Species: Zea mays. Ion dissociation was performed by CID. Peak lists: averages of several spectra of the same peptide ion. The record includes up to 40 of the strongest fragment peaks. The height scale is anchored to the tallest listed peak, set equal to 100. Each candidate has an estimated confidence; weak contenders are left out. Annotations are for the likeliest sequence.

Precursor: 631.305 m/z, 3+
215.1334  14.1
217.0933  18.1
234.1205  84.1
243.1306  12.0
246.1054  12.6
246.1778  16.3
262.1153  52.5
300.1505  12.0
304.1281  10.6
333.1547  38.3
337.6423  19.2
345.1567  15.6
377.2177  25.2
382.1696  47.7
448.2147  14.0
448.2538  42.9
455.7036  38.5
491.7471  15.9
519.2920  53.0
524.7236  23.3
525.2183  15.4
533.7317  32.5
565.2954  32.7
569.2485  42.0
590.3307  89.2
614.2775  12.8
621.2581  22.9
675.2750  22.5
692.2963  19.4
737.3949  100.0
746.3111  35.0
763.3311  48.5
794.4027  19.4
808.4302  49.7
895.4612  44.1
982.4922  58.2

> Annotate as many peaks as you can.
246.1778 (y2 +VK), 377.2177 (y3 +M), 448.2538 (y4 +A), 519.2920 (y5 +A), 590.3307 (y6 +A), 737.3949 (y7 +F), 808.4302 (y8 +A), 895.4612 (y9 +S), 982.4922 (y10 +S), 491.7471 (y10(2+)), 262.1153 (b2 +NF), 333.1547 (b3 +A), 621.2581 (b6 +SNS), 692.2963 (b7 +A), 763.3311 (b8 +A), 675.2750 (b7-NH3), 746.3111 (b8-NH3), 234.1205 (a2), 246.1054 (SSA internal), 345.1567 (AAAM internal)

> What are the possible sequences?
#1 NFASNSAAFSSAFAAAMVK | very high, 99%

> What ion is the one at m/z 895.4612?
You are looking at y9 at m/z 895.4612, which corresponds to the last 9 residues (SAFAAAMVK), charge 1+.

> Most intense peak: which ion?
Identity of m/z 737.3949: y7 - the last 7 residues (FAAAMVK), charge 1+.